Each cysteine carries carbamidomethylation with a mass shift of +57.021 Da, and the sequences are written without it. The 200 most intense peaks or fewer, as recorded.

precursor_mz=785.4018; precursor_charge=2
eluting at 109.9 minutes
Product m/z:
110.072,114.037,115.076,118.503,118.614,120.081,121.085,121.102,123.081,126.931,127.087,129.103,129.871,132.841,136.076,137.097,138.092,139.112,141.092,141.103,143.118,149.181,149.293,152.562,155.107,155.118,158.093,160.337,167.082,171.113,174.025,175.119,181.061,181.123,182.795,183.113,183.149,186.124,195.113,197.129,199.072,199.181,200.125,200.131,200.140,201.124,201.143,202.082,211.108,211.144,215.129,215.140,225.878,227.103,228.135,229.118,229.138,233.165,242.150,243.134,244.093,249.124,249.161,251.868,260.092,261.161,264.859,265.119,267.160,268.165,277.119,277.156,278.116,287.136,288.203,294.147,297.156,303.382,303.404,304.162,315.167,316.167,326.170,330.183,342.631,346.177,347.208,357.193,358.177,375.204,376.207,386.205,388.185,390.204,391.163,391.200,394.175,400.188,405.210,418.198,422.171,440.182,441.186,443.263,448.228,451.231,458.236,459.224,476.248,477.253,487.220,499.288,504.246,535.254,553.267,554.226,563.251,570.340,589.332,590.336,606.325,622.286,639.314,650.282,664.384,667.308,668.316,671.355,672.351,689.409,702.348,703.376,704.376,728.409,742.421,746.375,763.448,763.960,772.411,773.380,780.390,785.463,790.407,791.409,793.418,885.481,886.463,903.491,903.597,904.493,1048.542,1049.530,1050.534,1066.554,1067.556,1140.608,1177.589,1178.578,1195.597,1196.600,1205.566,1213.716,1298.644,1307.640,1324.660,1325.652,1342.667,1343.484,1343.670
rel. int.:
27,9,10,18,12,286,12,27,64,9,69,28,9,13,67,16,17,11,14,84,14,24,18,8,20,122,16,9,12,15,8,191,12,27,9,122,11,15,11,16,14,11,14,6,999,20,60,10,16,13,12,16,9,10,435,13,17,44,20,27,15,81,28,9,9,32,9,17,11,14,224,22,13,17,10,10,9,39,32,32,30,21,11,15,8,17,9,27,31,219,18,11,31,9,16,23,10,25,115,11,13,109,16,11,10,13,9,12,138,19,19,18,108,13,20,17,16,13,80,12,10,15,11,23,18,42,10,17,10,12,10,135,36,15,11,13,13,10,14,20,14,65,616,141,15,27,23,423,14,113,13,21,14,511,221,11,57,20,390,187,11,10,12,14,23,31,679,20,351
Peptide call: NIFEYLSNLATER (firm)
Modified residues: none; Chemical formula: C70H108N18O23; Monoisotopic mass: 1568.7835 Da; Mass error: +3.5 ppm; Intensity explained: 81%; Bonds covered: 11 of 12; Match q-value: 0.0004; Measured neutral mass: 1568.789 Da
Ions assigned: y1 (175.119); y2 (304.162); y3 (405.210); y4 (476.248); y5 (589.332); y6 (703.376); y7 (790.407); y8 (903.491); y9 (1066.554); y10 (1195.597); y11 (1342.667); b2 (228.135); b3 (375.204); b4 (504.246); b5 (667.308); b6 (780.390); y1-NH3 (158.093); y2-NH3 (287.136); y3-NH3 (388.185); y4-H2O (458.236); y4-NH3 (459.224); y7-NH3 (773.380); y8-H2O (885.481); y8-NH3 (886.463); y9-H2O (1048.542); y9-NH3 (1049.530); y10-H2O (1177.589); y11-H2O (1324.660); b2-NH3 (211.108); b3-H2O (357.193); b3-NH3 (358.177); b4-NH3 (487.220); b5-NH3 (650.282); a2 (200.140); a3 (347.208); a5 (639.314); internal LS-H2O (183.113); internal LS (201.124); internal SN (202.082); internal IF-CO (233.165); internal FE-CO (249.124); internal YL-CO (249.161); internal IF (261.161); internal FE (277.119); internal YL (277.156); internal LSN-H2O (297.156); internal LSN (315.167); internal SNLA (386.205); internal IFE (390.204); internal FEY-H2O (422.171); internal FEY (440.182); internal IFEY (553.267); Imm-F (120.081); Imm-Y (136.076); Imm-F iso1 (121.085); a2 iso1 (201.143); b2 iso1 (229.138); b3 iso1 (376.207); internal FEY iso1 (441.186); y4 iso1 (477.253); y5 iso1 (590.336); b5 iso1 (668.316); y6 iso1 (704.376); y7 iso1 (791.409); y8 iso1 (904.493); y9-NH3 iso1 (1050.534); y9 iso1 (1067.556); y10 iso1 (1196.600); y11 iso1 (1343.670)

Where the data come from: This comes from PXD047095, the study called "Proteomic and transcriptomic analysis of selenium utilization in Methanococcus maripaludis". The sample originates from Methanococcus maripaludis. For digestion, trypsin was used. Acquisition: HCD on Q Exactive.